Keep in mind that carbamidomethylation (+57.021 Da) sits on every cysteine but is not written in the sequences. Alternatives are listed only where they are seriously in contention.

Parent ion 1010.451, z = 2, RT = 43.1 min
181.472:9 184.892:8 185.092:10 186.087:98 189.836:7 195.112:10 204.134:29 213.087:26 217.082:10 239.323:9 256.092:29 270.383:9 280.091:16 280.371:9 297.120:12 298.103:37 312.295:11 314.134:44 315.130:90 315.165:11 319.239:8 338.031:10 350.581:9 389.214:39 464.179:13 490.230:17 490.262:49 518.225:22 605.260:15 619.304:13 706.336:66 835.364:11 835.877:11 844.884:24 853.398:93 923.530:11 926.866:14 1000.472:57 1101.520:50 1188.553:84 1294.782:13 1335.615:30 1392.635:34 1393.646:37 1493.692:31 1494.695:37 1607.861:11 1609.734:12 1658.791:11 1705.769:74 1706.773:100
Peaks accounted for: int. PD-CO 185.092, b2 186.087, y2 204.134, int. PD 213.087, int. DT 217.082, b3-H2O 297.120, b3-NH3 298.103, int. PDT 314.134, b3 315.130, y3-NH3 315.165, y4 389.214, y5 490.262, int. PDTGF 518.225, int. PDTGFS 605.260, y6 619.304, y7 706.336, y8 853.398, y9 1000.472, y10 1101.520, y11 1188.553, y12 1335.615, y13 1392.635, y13 isotope 1393.646, y14 1493.692, y14 isotope 1494.695, y16 1705.769, y16 isotope 1706.773
Sequence: NAEPDTGFSTFFSETGQGK, confident, 99%
Modified residues: none | Chemical formula: C88H126N22O33 | Explained intensity: 80% | Bonds covered: 14 of 18 | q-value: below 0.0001 | Protein: Tubulin alpha chain (CTHT_0015250, G0S1Y1) | Position in protein: 42-60 | Taxon: Chaetomium thermophilum | Precursor neutral mass: 2018.887 Da

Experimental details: Sample species: Thermochaetoides thermophila. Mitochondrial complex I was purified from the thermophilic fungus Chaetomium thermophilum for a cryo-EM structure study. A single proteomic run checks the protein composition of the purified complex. enzyme=trypsin. These are HCD spectra acquired on Orbitrap Fusion Lumos.